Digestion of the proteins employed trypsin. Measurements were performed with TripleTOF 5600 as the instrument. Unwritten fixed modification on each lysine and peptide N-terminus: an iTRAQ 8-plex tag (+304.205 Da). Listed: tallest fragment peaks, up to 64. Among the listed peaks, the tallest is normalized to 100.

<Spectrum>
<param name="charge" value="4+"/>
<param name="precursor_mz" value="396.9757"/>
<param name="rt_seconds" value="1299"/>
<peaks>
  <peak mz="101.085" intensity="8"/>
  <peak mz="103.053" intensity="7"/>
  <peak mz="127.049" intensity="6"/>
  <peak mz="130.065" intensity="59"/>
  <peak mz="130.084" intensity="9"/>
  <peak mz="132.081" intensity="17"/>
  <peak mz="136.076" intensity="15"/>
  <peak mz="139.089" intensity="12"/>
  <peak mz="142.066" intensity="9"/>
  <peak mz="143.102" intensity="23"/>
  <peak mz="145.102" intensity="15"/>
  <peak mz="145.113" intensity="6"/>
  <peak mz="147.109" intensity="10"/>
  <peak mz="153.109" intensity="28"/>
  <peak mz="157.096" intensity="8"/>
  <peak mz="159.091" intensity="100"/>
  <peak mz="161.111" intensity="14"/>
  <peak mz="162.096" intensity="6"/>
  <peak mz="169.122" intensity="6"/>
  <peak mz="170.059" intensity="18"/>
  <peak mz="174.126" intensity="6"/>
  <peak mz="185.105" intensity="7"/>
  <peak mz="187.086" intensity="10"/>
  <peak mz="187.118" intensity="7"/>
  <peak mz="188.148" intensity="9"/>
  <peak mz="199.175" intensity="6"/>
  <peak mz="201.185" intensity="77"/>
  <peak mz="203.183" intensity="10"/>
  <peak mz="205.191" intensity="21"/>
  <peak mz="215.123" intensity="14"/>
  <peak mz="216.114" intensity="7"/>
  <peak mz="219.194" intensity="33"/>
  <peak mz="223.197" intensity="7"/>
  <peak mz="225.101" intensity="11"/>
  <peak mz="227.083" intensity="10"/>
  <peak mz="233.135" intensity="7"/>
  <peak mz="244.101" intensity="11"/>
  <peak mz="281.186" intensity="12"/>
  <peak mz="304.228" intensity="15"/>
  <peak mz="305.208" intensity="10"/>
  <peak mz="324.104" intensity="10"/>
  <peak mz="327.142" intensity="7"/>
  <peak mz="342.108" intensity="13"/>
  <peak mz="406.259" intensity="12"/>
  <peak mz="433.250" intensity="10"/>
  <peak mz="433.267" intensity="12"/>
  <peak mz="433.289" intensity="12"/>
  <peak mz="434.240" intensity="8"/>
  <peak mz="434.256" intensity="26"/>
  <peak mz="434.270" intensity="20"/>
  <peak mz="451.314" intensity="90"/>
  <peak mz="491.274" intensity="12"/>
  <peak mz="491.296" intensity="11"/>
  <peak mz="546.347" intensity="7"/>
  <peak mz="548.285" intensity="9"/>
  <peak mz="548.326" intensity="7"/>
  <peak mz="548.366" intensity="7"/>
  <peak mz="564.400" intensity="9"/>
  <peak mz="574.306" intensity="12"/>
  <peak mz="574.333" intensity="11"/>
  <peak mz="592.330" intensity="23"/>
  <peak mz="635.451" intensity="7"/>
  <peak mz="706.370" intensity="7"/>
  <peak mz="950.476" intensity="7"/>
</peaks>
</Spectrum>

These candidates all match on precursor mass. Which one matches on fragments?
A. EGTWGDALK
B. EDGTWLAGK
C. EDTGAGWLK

Answer A: EGTWGDALK.

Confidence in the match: 99%
Explained peaks: 159.091 imm W | 451.314 y1 | 434.256 b1 | 592.330 b3 | 491.274 b2 | 406.259 a1 | 574.306 b3-H2O | 305.208 tag ion | 564.400 y2 | 950.476 b6 | 635.451 y3